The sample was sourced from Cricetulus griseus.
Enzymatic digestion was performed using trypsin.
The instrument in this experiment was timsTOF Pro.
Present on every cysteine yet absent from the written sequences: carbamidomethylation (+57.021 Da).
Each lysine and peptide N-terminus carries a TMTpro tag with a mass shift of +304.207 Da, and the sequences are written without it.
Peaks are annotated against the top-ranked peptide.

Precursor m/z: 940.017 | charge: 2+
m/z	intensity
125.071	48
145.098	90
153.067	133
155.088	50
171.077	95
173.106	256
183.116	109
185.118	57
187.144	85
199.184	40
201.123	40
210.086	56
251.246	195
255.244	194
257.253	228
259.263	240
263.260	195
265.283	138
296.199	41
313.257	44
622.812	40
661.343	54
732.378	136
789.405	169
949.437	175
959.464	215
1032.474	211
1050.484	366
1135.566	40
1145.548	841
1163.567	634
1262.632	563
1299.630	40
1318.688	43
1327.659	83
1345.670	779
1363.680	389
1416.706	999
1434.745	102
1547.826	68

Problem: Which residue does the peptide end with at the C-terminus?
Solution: Leucine or isoleucine [L/I].

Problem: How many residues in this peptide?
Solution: It has 16 residues.

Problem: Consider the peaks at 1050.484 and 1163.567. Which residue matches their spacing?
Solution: The match is leucine or isoleucine (L/I): gap 113.083, residue mass 113.084.

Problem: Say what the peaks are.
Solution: 201.123 (y2-18) | 661.343 (b4) | 732.378 (b5) | 789.405 (b6) | 949.437 (b7) | 1032.474 (b8-18) | 1050.484 (b8) | 1135.566 (a9) | 1145.548 (b9-18) | 1163.567 (b9) | 1262.632 (b10) | 1345.670 (b11-18) | 1363.680 (b11) | 1416.706 (b12-18) | 1547.826 (b13)

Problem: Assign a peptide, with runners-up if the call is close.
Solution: DGPSAGCTIVTALLSL, fairly confident